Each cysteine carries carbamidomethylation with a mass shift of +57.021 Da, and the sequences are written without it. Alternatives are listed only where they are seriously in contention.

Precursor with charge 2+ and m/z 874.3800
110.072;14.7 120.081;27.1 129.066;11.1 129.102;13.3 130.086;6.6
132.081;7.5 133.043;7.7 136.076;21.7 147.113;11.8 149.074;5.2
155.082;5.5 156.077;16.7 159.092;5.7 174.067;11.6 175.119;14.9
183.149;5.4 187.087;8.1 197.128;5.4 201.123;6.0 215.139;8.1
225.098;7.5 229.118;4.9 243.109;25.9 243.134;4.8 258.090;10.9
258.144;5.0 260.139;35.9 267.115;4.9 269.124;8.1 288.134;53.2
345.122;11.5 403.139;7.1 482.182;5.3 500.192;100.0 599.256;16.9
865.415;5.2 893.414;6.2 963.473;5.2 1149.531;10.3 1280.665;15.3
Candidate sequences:
- TWMCGGTLEIVPCSH, high, 85%
Theoretical neutral mass: 1746.7528 Da
Error: -4.2 ppm
Explained intensity: 60%
Bond coverage: 6 of 14
Order taken from the database: T1-W2, M3-I10
Fragment ions: 156.077 -> y1; 243.109 -> y2; 403.139 -> y3; 500.192 -> y4; 599.256 -> y5; 288.134 -> b2; 225.098 -> y2-H2O; 482.182 -> y4-H2O; 260.139 -> a2; 197.128 -> int(VP); 215.139 -> int(TL); 243.134 -> int(LE); 258.090 -> int(PC); 345.122 -> int(PCS); 110.072 -> immonium H; 133.043 -> immonium C(cam); 159.092 -> immonium W

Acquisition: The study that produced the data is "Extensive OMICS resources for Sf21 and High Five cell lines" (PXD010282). The study's record names Spodoptera frugiperda and Trichoplusia ni. Sample details: strain: Sf21; material: cells; extract: tryptic peptides, high pH reversed-phase prefractionated; method: MaxQuant Andromeda peak list, HCD FTMS. Protease for the digest: trypsin. Multiply charged fragments may be listed at their singly charged m/z, since the data were charge-deconvoluted.